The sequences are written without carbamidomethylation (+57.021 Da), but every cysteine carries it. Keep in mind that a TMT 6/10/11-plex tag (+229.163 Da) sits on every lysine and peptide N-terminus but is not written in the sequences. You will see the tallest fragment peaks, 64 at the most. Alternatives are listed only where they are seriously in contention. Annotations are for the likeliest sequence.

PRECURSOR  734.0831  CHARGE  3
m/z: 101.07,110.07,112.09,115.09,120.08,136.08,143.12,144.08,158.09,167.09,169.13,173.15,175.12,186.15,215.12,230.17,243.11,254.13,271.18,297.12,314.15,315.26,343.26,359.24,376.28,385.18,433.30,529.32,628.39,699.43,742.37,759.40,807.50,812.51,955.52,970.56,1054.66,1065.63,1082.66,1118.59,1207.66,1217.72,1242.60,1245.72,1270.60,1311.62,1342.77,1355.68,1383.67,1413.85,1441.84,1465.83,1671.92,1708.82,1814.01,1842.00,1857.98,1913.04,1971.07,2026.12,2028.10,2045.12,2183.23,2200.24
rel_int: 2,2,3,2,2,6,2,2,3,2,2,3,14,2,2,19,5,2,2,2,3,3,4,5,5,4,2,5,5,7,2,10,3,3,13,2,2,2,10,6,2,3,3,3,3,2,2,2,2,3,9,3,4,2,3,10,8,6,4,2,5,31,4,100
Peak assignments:
y1: 175.12
y3: 359.24
y7: 759.40
y9: 955.52
y10: 1118.59
y15: 1671.92
y17: 1857.98
b1: 343.26
b3: 529.32
b4: 628.39
b5: 699.43
b6: 812.51
b8: 1082.66
b9: 1245.72
b10: 1342.77
b11: 1441.84
b15: 1842.00
b16: 1913.04
b17: 2026.12
y1-NH3: 158.09
y2-NH3: 271.18
y7-NH3: 742.37
b8-NH3: 1065.63
a1: 315.26
a8: 1054.66
a9: 1217.72
a11: 1413.85
a15: 1814.01
precursor: 2200.24
immonium R-NH3: 112.09
immonium Y: 136.08
tag ion: 230.17
Interpretation: LGEVALNRYPVPSSEALR
Confidence in the match: very strong, 99%
Modifications: only the fixed ones | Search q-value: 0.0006 | From protein: Histidinol-phosphate aminotransferase (hisC, Q0K688) | Protein positions: 55-72

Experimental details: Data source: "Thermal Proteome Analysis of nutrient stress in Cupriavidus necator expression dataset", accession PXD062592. Source organism: Cupriavidus necator H16. Recorded for this sample: strain: H16; material: cells. The digestion used trypsin. The experiment used Q Exactive as its mass spectrometer. Where isotope peaks gave a fragment's charge, it was converted to its singly charged m/z.